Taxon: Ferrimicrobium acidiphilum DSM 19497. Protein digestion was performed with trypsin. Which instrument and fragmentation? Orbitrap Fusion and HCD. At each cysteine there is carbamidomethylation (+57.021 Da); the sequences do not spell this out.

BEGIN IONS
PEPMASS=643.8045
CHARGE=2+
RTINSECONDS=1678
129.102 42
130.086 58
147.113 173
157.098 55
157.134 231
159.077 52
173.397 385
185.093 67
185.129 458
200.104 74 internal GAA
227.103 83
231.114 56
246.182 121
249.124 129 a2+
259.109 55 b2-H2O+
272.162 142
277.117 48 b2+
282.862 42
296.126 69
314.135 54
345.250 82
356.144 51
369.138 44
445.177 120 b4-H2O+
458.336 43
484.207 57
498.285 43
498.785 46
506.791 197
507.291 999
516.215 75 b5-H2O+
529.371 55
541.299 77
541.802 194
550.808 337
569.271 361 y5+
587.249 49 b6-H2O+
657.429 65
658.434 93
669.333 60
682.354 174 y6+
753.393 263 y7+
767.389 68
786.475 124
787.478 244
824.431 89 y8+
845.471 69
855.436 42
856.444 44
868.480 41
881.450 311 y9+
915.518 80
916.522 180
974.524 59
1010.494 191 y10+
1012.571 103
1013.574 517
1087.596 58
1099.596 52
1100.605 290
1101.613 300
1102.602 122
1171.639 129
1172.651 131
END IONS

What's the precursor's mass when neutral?
1285.594 Da. Working: subtract the proton mass 1.00728 from the m/z, then multiply by 2.

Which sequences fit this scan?
  EFEGAAIGSSYR	0.99
Apparently also in the isolation window: IASPEEQALVVK (2+, m/z 642.36): y1+ 147.113, b2+ 185.129, y2+ 246.182, b3+ 272.162, y3+ 345.250, y4+ 458.336, y5+ 529.371, y6+ 657.429, y7+ 786.475, y8+ 915.518, y9+ 1012.571, y10+ 1099.596